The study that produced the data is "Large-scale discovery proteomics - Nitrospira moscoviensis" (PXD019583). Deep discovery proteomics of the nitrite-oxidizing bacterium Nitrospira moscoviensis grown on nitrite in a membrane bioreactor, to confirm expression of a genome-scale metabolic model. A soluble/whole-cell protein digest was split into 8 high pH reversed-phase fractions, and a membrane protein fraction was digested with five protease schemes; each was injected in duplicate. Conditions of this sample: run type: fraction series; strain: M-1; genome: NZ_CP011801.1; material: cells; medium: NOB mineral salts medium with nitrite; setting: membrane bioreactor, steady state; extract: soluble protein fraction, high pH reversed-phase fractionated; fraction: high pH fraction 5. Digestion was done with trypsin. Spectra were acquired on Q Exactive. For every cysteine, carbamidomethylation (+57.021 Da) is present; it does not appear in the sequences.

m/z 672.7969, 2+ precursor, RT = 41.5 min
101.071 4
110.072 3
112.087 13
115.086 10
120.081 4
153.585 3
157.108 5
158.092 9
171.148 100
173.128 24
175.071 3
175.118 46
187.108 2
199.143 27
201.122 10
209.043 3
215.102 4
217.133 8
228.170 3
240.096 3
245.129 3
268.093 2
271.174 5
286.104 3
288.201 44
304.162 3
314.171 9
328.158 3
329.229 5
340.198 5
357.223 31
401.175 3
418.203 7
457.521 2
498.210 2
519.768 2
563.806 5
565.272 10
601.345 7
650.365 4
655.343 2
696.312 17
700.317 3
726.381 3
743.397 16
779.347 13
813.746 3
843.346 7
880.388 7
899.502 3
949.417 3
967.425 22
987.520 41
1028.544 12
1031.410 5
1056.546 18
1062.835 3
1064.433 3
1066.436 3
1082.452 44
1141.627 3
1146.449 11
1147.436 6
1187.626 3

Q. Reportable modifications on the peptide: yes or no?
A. Yes, specifically oxidation on M6.

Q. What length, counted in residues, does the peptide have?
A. 11 amino acid residues.

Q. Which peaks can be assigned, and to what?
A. 171.148 a2, 175.118 y1, 1082.452 y9-CH4SO, 199.143 b2, 967.425 y8-CH4SO, 696.312 y5, 112.087 R-NH3 immonium, 779.347 y6-CH4SO, 1146.449 y9, 565.272 y4, 314.171 b3, 158.092 y1-NH3, 418.203 y3, 843.346 y6, 157.108 y1-H2O, 120.081 F immonium, 401.175 y3-NH3, 304.162 y2

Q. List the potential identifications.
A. VVDSTM[+15.9949]MFNER
How sure: 0.99
Likely interfering peptide: SLRPFPTQELR, 2+, precursor 672.37. Ions: 201.122 b2, 288.201 y2, 357.223 b3, 601.345 b5, 987.520 y8, 1056.546 b9